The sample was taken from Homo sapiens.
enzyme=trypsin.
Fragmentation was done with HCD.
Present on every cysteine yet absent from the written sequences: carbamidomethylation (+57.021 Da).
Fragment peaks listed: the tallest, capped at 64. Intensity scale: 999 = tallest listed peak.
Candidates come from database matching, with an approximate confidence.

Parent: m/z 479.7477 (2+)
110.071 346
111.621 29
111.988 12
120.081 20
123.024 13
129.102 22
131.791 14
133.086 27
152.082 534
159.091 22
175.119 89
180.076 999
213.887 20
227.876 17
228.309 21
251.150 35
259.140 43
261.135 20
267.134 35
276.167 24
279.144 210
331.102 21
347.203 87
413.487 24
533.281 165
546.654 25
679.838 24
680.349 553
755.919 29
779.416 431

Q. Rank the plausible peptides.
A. [+42.0106]-HVFWATR (confident, 99%)

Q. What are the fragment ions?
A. 110.07 H immonium, 120.08 F immonium, 152.08 a1, 159.09 W immonium, 175.12 y1, 180.08 b1, 251.15 a2, 259.14 y2-17, 261.14 b2-18, 276.17 y2, 279.14 b2, 347.20 y3, 533.28 y4, 680.35 y5, 779.42 y6